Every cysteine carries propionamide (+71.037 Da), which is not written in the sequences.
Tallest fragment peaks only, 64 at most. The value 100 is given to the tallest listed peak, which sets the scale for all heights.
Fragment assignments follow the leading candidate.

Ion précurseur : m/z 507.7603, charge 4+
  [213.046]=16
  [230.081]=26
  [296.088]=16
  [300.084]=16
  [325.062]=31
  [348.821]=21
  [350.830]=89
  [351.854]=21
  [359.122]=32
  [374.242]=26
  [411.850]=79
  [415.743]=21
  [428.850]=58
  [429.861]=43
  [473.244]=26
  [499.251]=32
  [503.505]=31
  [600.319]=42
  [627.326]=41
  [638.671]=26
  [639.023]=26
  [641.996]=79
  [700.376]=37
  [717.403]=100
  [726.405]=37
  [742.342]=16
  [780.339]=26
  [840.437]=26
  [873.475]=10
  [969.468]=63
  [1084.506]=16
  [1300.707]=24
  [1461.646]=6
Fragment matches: 717.403 is y6 | 415.743 is y7²⁺ +I | 1300.707 is y11 | 600.319 is y15³⁺ | 638.671 is y16³⁺ +D | 230.081 is b2 +ND | 359.122 is b3 +E | 969.468 is b8 | 700.376 is y6-NH3 | 503.505 is precursor-NH3⁴⁺
Likeliest peptide: NDENVRQLNDINTQKAR
Reliability: good, 90%
Modified residues: none; Formula: C81H138N30O31; Calculated monoisotopic mass: 2027.0144 Da; Error: -1.1 ppm; Explained intensity: 35%; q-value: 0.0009; Neutral mass: 2027.012 Da; Order taken from the database: N4-R6, Q7-L8, N9-D10, N12-R17

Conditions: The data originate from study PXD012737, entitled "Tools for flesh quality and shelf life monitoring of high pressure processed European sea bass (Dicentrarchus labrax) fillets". The sample material stems from Dicentrarchus labrax. Conditions of this sample: run type: pooled QC. Peptides were generated by digestion with trypsin. Spectra from TripleTOF 5600.